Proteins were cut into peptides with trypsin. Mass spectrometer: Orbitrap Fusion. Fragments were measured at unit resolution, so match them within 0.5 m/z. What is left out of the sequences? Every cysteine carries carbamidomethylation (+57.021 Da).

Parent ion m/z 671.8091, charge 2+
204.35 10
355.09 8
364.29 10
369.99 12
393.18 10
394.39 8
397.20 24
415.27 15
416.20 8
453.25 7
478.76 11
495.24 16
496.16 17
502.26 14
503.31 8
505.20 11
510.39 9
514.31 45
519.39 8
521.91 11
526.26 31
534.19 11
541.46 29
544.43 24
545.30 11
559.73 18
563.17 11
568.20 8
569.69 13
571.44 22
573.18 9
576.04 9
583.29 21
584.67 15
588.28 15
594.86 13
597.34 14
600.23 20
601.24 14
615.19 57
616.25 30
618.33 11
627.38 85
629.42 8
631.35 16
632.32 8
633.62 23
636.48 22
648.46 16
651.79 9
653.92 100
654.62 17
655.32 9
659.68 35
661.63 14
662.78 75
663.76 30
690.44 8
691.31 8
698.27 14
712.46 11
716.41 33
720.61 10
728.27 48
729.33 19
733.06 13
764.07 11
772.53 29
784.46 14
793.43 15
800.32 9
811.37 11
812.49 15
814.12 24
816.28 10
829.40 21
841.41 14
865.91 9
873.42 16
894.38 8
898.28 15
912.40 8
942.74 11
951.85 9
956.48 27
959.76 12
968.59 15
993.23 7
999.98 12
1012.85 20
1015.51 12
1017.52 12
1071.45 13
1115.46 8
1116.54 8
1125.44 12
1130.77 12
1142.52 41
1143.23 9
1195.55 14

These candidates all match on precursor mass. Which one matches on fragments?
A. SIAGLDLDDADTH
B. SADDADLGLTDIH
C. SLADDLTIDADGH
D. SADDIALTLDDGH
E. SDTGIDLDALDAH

Answer: C
Matched b and y fragment ions: 4 for A, 2 for B, 16 for C, 5 for D and 2 for E.

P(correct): 99%
Fragment assignments: 627.38 [y6] | 662.78 [p-H2O++] | 615.19 [b6] | 728.27 [y7] | 514.31 [y5] | 1142.52 [y11] | 716.41 [b7] | 616.25 [b6 M+1] | 956.48 [y9] | 829.40 [b8] | 729.33 [y7 M+1] | 496.16 [y5-H2O] | 597.34 [b6-H2O] | 502.26 [b5] | 698.27 [b7-H2O] | 841.41 [y8] | 1071.45 [y10] | 1015.51 [b10] | 811.37 [b8-H2O]